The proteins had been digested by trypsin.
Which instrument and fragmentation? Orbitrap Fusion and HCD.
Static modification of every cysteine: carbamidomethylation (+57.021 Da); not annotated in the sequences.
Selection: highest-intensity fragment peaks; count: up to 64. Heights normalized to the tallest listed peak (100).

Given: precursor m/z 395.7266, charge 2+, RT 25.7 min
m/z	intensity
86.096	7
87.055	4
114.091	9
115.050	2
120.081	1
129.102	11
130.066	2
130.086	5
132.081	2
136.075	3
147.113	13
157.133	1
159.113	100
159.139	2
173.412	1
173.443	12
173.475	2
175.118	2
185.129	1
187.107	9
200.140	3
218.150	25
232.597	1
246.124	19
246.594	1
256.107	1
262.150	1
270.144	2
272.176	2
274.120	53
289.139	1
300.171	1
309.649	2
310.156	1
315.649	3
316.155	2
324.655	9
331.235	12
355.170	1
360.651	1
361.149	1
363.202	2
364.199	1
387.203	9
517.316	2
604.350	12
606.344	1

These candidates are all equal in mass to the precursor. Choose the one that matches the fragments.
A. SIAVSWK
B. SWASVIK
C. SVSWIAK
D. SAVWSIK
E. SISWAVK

Pick C, SVSWIAK.

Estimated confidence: very strong
Annotated peaks: imm(L/I) 86.096, y1-18 129.102, y1-17 130.086, y1 147.113, IA-28 internal 157.133, a2 159.113, IA internal 185.129, b2 187.107, y2-18 200.140, y2 218.150, SW-28 internal 246.124, SW-18 internal 256.107, WI-28 internal 272.176, SW internal 274.120, WI internal 300.171, y3 331.235, SWI internal 387.203, y4 517.316, y5 604.350